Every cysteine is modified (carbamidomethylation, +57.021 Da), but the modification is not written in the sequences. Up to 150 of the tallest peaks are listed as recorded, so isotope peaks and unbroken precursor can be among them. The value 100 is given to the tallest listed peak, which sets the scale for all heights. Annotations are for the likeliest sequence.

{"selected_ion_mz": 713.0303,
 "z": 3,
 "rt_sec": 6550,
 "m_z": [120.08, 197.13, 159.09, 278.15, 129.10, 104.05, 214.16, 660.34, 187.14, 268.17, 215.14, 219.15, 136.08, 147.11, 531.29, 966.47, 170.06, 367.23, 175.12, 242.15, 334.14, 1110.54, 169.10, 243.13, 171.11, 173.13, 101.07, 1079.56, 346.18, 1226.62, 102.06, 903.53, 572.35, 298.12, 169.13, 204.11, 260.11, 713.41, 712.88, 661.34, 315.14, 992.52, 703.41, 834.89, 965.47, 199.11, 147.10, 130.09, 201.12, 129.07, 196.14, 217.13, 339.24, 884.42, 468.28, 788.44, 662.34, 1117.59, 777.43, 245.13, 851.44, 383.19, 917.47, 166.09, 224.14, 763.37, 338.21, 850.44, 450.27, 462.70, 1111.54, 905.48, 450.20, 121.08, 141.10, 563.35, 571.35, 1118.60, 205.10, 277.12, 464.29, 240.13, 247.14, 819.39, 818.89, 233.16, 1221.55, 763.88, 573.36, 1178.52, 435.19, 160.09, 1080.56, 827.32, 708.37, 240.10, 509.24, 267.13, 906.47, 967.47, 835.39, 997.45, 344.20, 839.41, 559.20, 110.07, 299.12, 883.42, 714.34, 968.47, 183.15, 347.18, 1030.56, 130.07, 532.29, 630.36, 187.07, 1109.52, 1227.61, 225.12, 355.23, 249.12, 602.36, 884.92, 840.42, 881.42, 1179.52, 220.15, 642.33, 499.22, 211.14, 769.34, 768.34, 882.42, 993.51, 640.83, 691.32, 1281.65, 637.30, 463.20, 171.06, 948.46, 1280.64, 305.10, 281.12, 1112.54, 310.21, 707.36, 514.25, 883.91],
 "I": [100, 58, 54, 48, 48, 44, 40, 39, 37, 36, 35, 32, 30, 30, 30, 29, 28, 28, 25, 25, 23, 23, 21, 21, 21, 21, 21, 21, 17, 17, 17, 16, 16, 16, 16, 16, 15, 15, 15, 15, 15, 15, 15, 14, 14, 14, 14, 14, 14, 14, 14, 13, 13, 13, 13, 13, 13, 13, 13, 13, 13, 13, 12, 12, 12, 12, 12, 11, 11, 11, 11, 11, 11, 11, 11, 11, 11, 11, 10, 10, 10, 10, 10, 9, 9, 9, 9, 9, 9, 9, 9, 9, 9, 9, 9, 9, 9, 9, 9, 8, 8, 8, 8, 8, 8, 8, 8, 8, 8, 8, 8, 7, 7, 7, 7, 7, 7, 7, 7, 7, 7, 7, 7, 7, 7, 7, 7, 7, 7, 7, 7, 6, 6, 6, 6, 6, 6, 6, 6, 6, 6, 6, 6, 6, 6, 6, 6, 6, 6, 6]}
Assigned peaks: a1 (101.07) | immonium E (102.06) | immonium M (104.05) | y1-H2O (129.10) | y1-NH3 (130.09) | immonium Y (136.08) | y1 (147.11) | a2 (214.16) | b2-H2O (224.14) | b2-NH3 (225.12) | b2 (242.15) | internal PIG (268.17) | y2 (278.15) | b3-NH3 (338.21) | internal KPI (339.24) | b3 (355.23) | internal PIGD (383.19) | y4 (450.20) | internal LEKP (468.28) | y11(2+) (640.83) | y6-H2O (642.33) | y6 (660.34) | y6 M+1 (661.34) | y6 M+2 (662.34) | b7-H2O (708.37) | y14(2+) (763.37) | y14(2+) M+1 (763.88) | y7 (788.44) | y15-NH3(2+) (818.89) | y15-NH3(2+) M+1 (819.39) | b8-H2O (839.41) | y16-NH3(2+) (883.42) | y16-NH3(2+) M+1 (883.91) | y8 (917.47) | y17(2+) (948.46) | y9 (1030.56) | y10 (1117.59) | y10 M+1 (1118.60)
Proposed peptides:
  QLLEQGGMYSLEKPIGDMK, probability 0.99
Modifications: none
Mass error: +4.5 ppm
Share of listed intensity explained: 30%
Measured neutral mass: 2136.069 Da
Order not shown by the fragments: Q1-L2, E4-Q5, G6-M8, P14-I15, G16-D17

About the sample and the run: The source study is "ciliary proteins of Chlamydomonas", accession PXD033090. The sample originates from Chlamydomonas reinhardtii. Recorded for this sample: strain: 21gr (CC-1690, mt+); genotype: wild type; material: cilia. Peptides were produced with trypsin as the protease. The instrument was Q Exactive HF, and the fragmentation method was HCD.